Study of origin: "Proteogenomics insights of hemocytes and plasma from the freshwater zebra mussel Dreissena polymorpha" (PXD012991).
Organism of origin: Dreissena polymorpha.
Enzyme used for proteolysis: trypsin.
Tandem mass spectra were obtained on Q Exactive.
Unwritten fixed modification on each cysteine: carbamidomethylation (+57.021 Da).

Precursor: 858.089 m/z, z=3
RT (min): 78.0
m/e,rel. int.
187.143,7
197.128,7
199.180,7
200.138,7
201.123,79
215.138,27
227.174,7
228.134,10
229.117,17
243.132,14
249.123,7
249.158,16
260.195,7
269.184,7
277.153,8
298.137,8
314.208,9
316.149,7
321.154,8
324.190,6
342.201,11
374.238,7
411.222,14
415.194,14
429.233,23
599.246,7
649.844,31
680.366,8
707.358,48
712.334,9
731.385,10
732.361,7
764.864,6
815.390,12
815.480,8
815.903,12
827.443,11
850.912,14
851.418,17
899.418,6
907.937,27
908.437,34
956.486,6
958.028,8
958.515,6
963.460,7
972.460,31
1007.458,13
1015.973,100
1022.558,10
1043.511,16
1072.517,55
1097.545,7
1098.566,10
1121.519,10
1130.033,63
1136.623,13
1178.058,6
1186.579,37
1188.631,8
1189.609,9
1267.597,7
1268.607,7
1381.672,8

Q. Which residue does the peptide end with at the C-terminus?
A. R = arginine.

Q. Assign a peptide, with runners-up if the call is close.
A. SLLDLSENATDDRVSEFTAAVYR (confident, 99%)

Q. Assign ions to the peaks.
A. 1015.973: y18^2, 201.123: b2, 1130.033: y20^2, 1072.517: y19^2, 707.358: y12^2, 1186.579: y21^2, 908.437: y16^2+i, 649.844: y11^2, 972.460: y17^2, 907.937: y16^2, 429.233: b4, 229.117: internal LD, 851.418: y15^2+i, 1043.511: y9, 850.912: y15^2, 411.222: b4-H2O, 1007.458: y18-NH3^2, 815.390: y14^2, 342.201: internal LLD, 827.443: y7, 1121.519: y20-NH3^2, 314.208: b3, 321.154: y2-NH3, 680.366: y6, 298.137: internal DLS-H2O, 963.460: y17-H2O^2, 249.123: internal FT, 199.180: internal LL-CO, 316.149: internal DLS, 227.174: internal LL, 956.486: y8, 899.418: y16-NH3^2, 764.864: y13^2, 1178.058: y21-NH3^2

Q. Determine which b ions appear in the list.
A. b2, b3 and b4.

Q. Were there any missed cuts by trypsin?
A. Cleavage did not occur after R13; the total is 1.

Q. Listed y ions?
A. y6, y7, y8, y9, y11, y12, y13, y14, y15, y16, y17, y18, y19, y20 and y21.